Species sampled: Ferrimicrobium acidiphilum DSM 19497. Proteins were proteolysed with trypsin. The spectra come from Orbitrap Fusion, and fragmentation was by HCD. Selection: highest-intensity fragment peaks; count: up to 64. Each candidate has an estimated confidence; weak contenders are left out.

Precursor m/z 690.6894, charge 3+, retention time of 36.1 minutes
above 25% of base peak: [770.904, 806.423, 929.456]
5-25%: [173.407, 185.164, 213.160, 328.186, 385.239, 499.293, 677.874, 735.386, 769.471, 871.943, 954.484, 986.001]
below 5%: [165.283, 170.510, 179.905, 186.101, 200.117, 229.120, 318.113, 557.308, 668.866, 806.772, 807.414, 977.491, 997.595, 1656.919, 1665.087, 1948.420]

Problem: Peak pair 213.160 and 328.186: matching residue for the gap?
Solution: Spacing 115.026 -> aspartate (D), residue mass 115.027.

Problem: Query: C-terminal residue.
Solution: Arginine, i.e. R.

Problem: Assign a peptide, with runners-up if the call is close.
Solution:
  VIDMAADELDIDPVEIRR [confident]

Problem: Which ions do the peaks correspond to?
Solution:
ion	m/z
y6	769.471
y6++	385.239
y8++	499.293
y11++	677.874
y12++	735.386
y13++	770.904
y14++	806.423
y15++	871.943
y16++	929.456
y17++	986.001
b2	213.160
b3	328.186
y11-H2O++	668.866
y17-NH3++	977.491
a2	185.164
ID internal	229.120
DMA internal	318.113

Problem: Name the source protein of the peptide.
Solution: Carbon monoxide dehydrogenase large chain (cutL4, A0A0D8FQ56), residues 372 to 389.

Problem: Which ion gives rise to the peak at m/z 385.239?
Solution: m/z 385.239 = y6++; the last 6 residues (PVEIRR), charge 2+.

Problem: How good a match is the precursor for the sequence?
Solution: The m/z should be 690.6894 in theory, so the error is 0.0 ppm.

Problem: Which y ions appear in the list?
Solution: y6, y8, y11, y12, y13, y14, y15, y16 and y17.